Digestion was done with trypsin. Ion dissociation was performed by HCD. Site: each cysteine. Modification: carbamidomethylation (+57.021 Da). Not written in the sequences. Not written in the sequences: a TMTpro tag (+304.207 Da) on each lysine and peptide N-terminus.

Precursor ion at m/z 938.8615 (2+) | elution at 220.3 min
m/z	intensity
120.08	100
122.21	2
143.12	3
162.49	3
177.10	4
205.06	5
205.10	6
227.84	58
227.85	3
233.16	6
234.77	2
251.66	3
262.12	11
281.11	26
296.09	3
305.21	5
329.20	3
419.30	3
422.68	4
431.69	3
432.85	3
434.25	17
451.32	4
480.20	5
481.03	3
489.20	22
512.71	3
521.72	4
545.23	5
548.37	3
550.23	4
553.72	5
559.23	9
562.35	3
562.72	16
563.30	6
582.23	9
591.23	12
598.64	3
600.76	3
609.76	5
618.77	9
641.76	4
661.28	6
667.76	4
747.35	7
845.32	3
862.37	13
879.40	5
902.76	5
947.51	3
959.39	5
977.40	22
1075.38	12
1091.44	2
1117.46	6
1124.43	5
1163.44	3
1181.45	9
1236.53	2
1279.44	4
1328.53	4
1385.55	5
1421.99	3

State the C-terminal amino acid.
D, that is, aspartate.

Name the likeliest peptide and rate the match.
EES(+79.97)DDDM(+15.99)GFGLFD, 99%

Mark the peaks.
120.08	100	immonium F
122.21	2	unassigned
143.12	3	unassigned
162.49	3	unassigned
177.10	4	internal GF-CO
205.06	5	internal M(+15.99)G
205.10	6	internal GF
227.84	58	unassigned
227.85	3	unassigned
233.16	6	unassigned
234.77	2	unassigned
251.66	3	unassigned
262.12	11	internal GFG
281.11	26	y2
296.09	3	unassigned
305.21	5	intact tag
329.20	3	unassigned
419.30	3	unassigned
422.68	4	unassigned
431.69	3	unassigned
432.85	3	unassigned
434.25	17	b1
451.32	4	unassigned
480.20	5	unassigned
481.03	3	unassigned
489.20	22	unassigned
512.71	3	unassigned
521.72	4	unassigned
545.23	5	unassigned
548.37	3	unassigned
550.23	4	unassigned
553.72	5	unassigned
559.23	9	unassigned
562.35	3	unassigned
562.72	16	unassigned
563.30	6	b2
582.23	9	unassigned
591.23	12	unassigned
598.64	3	unassigned
600.76	3	unassigned
609.76	5	unassigned
618.77	9	unassigned
641.76	4	unassigned
661.28	6	unassigned
667.76	4	unassigned
747.35	7	b4-H3PO4
845.32	3	b4
862.37	13	b5-H3PO4
879.40	5	unassigned
902.76	5	unassigned
947.51	3	unassigned
959.39	5	unassigned
977.40	22	b6-H3PO4
1075.38	12	b6
1091.44	2	unassigned
1117.46	6	unassigned
1124.43	5	b7-H3PO4
1163.44	3	unassigned
1181.45	9	b8-H3PO4
1236.53	2	unassigned
1279.44	4	b8
1328.53	4	b9-H3PO4
1385.55	5	b10-H3PO4
1421.99	3	unassigned

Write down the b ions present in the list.
b1, b2, b4, b6 and b8.